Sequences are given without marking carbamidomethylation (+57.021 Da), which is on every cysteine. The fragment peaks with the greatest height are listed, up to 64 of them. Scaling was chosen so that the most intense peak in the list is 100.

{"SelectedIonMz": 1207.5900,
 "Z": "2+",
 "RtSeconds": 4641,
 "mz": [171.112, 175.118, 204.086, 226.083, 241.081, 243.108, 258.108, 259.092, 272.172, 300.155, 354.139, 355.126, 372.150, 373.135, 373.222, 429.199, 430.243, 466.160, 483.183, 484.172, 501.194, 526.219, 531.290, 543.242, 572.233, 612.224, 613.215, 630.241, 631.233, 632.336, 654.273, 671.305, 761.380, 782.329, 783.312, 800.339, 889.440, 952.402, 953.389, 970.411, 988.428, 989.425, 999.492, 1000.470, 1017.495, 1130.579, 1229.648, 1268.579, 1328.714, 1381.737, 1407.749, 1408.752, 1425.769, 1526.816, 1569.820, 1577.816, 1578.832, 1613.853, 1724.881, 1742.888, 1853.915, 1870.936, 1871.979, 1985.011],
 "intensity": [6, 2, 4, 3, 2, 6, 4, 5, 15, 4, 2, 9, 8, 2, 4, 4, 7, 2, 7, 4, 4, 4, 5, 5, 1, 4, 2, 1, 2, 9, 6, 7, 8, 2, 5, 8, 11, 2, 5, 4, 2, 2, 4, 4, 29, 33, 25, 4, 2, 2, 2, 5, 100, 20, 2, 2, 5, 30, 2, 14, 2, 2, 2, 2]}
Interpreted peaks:
  175.12 y(1) +R
  272.17 y(2) +P
  373.22 y(3) +T
  430.24 y(4) +G
  531.29 y(5) +T
  632.34 y(6) +T
  761.38 y(7) +E
  889.44 y(8) +Q
  1017.50 y(9) +Q
  1130.58 y(10) +I
  1229.65 y(11) +V
  1328.71 y(12) +V
  1425.77 y(13) +P
  1526.82 y(14) +T
  1613.85 y(15) +S
  1742.89 y(16) +E
  1870.94 y(17) +Q
  1985.01 y(18) +N
  171.11 b(2) +AV
  300.16 b(3) +E
  429.20 b(4) +E
  543.24 b(5) +N
  671.31 b(6) +Q
  800.34 b(7) +E
  988.43 b(9) +ST
  999.49 y(9)-18
  1000.47 y(9)-17
  1407.75 y(13)-18
  1408.75 y(13)-17
  1724.88 y(16)-18
  1853.92 y(17)-17
  526.22 b(5)-17
  654.27 b(6)-17
  782.33 b(7)-18
  783.31 b(7)-17
  970.41 b(9)-18
  241.08 internal-EE-18
  243.11 internal-NQ
  258.11 internal-QE
  259.09 internal-EE
  354.14 internal-ENQ-18
  355.13 internal-EEN-18
  372.15 internal-ENQ
  373.14 internal-EEN
  501.19 internal-EENQ
  989.43 b(9) 13C
Best match: AVEENQESTPVVIQQETTGTPR as its M+1 isotope, strong, 90%
Mods: none
Elemental formula: C100H165N29O40
Monoisotopic mass: 2412.1769 Da
Explained intensity: 89%
Bonds covered: 20 of 21
Protein match: Fibronectin (FN1, P02751)
Location: 882-903
Neutral mass: 2413.165 Da (M+1 peak)
Stretches of unproven order: A1-V2

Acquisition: Material from Homo sapiens was analysed. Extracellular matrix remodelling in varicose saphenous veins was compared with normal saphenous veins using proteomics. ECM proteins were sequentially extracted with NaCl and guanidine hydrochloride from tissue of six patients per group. The sample: material: saphenous vein tissue; clinical group: normal saphenous vein; extract: 4 M guanidine hydrochloride extract. Ion dissociation was performed by HCD.